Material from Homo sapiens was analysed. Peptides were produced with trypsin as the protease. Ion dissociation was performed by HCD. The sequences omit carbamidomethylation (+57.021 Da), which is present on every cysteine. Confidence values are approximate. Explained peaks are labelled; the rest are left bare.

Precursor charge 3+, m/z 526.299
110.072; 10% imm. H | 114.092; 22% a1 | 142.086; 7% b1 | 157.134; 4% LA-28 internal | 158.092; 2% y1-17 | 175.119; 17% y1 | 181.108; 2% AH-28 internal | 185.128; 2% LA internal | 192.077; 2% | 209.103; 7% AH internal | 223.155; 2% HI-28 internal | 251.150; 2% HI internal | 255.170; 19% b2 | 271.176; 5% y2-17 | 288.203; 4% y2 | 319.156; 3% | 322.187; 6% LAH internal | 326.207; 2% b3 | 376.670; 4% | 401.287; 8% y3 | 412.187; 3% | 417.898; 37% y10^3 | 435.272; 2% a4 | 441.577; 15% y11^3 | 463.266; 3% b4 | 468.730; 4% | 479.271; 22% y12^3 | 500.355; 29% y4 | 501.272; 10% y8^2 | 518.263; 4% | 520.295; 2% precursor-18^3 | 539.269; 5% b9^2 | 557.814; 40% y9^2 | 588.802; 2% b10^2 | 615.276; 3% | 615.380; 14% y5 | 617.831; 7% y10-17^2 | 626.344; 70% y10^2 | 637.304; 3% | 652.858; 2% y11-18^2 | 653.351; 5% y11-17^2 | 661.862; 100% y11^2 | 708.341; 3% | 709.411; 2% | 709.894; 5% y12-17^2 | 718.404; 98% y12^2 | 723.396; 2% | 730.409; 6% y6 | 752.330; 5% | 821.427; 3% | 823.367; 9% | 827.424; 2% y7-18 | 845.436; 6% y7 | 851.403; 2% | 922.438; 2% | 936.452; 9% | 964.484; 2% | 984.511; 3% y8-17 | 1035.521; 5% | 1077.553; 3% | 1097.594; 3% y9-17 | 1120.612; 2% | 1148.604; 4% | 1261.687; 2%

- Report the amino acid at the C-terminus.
  R (arginine).

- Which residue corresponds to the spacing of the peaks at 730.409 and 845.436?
  The spacing comes out at 115.027. That corresponds to aspartate (D), residue mass 115.027.

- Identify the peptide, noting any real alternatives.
  [Acetyl]-VLAHIRDDDVIIR
Reliability: firm